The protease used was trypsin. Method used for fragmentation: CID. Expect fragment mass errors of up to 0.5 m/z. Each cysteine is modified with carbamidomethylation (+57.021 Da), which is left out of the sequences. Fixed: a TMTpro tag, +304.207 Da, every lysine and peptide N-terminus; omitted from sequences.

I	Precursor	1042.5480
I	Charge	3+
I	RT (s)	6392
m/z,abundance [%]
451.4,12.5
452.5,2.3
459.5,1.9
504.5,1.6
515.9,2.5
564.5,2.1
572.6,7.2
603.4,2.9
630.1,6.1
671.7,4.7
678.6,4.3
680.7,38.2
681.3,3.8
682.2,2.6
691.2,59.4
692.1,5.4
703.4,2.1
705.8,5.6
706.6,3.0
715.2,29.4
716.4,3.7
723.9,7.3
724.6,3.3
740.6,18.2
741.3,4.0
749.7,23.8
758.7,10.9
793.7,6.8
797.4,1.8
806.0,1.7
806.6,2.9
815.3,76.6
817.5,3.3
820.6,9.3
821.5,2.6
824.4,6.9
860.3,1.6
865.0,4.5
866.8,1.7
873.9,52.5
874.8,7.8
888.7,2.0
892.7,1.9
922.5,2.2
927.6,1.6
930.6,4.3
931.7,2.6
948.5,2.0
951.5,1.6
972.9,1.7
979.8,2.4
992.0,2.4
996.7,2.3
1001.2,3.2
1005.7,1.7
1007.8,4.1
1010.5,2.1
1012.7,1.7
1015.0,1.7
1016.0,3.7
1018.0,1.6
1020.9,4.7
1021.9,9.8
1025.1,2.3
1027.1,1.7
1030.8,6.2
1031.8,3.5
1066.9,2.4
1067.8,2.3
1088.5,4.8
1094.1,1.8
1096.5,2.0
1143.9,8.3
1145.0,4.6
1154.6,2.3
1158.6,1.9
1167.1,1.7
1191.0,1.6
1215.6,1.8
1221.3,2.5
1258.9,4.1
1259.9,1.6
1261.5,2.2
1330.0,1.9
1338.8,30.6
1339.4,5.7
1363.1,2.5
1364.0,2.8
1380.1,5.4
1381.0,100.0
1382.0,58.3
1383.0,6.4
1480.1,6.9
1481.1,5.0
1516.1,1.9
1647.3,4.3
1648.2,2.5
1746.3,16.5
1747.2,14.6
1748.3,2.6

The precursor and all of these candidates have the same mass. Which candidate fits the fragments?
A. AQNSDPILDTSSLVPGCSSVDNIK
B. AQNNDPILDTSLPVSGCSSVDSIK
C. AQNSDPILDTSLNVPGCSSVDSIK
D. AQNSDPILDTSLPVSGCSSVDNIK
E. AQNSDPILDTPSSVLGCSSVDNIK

Answer: A
For the b and y ions, the match counts are 21 for A, 3 for B, 9 for C, 14 for D and 14 for E.

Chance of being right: 0.99
Peak labels: 451.4 y1 +K, 678.6 y3 +NI, 793.7 y4 +D, 979.8 y6 +SV, 1066.9 y7 +S, 1381.0 y10 +PGC, 691.2 y10(2+), 1480.1 y11 +V, 740.6 y11(2+), 504.5 b2 +AQ, 820.6 b5 +NSD, 1030.8 b7 +PI, 1143.9 b8 +L, 1258.9 b9 +D, 680.7 b10(2+) +T, 1746.3 b14, 873.9 b14(2+), 1364.0 y10-NH3, 715.2 b11-H2O(2+), 758.7 b12-H2O(2+), 815.3 b13-H2O(2+), 1021.9 b17-H2O(2+), 452.5 y1 iso1, 821.5 b5 iso1, 1031.8 b7 iso1, 1145.0 b8 iso1, 1259.9 b9 iso1, 1382.0 y10 iso1, 1481.1 y11 iso1, 1747.2 b14 iso1